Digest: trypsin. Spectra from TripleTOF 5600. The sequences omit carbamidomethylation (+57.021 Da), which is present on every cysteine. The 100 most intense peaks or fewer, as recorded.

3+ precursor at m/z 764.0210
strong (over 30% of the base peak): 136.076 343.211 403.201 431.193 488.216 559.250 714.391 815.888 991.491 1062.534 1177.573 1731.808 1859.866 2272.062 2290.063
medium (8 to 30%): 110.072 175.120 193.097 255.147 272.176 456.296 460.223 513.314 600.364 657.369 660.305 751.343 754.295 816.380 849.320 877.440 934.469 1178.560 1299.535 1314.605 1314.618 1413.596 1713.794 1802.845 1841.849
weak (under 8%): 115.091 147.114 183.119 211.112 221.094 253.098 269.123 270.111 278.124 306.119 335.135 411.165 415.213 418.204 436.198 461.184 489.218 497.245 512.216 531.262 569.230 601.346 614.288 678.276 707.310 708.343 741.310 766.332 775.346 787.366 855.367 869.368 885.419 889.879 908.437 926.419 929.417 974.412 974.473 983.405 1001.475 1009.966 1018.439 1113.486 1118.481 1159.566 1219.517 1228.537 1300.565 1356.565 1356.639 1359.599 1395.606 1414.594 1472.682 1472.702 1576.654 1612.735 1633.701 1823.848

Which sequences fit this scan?
(pyro)-QVGYGATGTGTHDAGGYGGSGIAPR
Est. probability: 99%

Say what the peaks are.
110.072 [Imm-H] | 136.076 [Imm-Y] | 175.120 [y1] | 193.097 [b2-18] | 211.112 [b2] | 221.094 [internal GY] | 255.147 [y2-17] | 272.176 [y2] | 335.135 [internal GGYG] | 343.211 [y3] | 403.201 [a4] | 411.165 [internal GTHD] | 431.193 [b4] | 456.296 [y4] | 460.223 [a5] | 488.216 [b5] | 489.218 [b5 isotope] | 513.314 [y5] | 559.250 [b6] | 657.369 [y7] | 660.305 [b7] | 707.310 [b16^2+] | 708.343 [y15^2+] | 714.391 [y8] | 787.366 [y17^2+] | 815.888 [y18^2+] | 877.440 [y9] | 934.469 [y10] | 974.412 [b22^2+] | 974.473 [y11-17] | 991.491 [y11] | 1009.966 [b23^2+] | 1062.534 [y12] | 1113.486 [b12] | 1159.566 [y13-18] | 1177.573 [y13] | 1228.537 [b13] | 1299.535 [b14] | 1314.618 [y14] | 1356.565 [b15] | 1395.606 [b16-18] | 1413.596 [b16] | 1414.594 [b16 isotope] | 1472.682 [y16] | 1576.654 [b17] | 1612.735 [y18-18] | 1633.701 [b18] | 1713.794 [y19-18] | 1731.808 [y19] | 1802.845 [y20] | 1841.849 [y21-18] | 1859.866 [y21] | 2290.063 [precursor]

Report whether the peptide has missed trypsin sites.
Missed sites: 0.

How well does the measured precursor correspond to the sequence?
Expected m/z 764.0210; deviation +0.1 ppm.

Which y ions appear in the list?
y1, y2, y3, y4, y5, y7, y8, y9, y10, y11, y12, y13, y14, y15, y16, y17, y18, y19, y20 and y21.